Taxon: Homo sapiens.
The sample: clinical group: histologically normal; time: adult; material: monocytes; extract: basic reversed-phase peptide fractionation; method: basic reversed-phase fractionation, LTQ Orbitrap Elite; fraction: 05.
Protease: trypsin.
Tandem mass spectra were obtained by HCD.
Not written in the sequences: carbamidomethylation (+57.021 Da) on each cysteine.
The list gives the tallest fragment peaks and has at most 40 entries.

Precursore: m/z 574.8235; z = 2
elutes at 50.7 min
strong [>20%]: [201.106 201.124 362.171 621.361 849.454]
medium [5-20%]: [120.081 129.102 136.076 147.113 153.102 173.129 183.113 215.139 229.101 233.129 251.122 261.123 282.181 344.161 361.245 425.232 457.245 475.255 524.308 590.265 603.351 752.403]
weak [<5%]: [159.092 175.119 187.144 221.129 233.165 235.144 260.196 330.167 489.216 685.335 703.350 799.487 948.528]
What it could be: {"LSVPMPYTLK": "99%"}
Molecular formula: C54H89N11O14S
Error: +1.2 ppm
Bonds covered: 8 of 9
Source protein: Neutrophil cytosol factor 2 (NCF2, P19878)
Position in protein: 346-355
Observed mass: 1147.632 Da
Interpreted peaks: y1-H2O at 129.102 | imm. Y at 136.076 | y1 at 147.113 | a2 at 173.129 | b2-H2O at 183.113 | int. TL-CO at 187.144 | int. PM-CO at 201.106 | b2 at 201.124 | int. TL at 215.139 | int. PM at 229.101 | int. PY-CO at 233.129 | y2 at 260.196 | int. PY at 261.123 | b3-H2O at 282.181 | int. PYT-H2O at 344.161 | y3 at 361.245 | int. PYT at 362.171 | y7++ at 425.232 | int. PYTL at 475.255 | int. PMPY at 489.216 | y4 at 524.308 | int. PMPYT at 590.265 | y5-H2O at 603.351 | y5 at 621.361 | int. PMPYTL at 703.350 | y6 at 752.403 | y7 at 849.454 | y8 at 948.528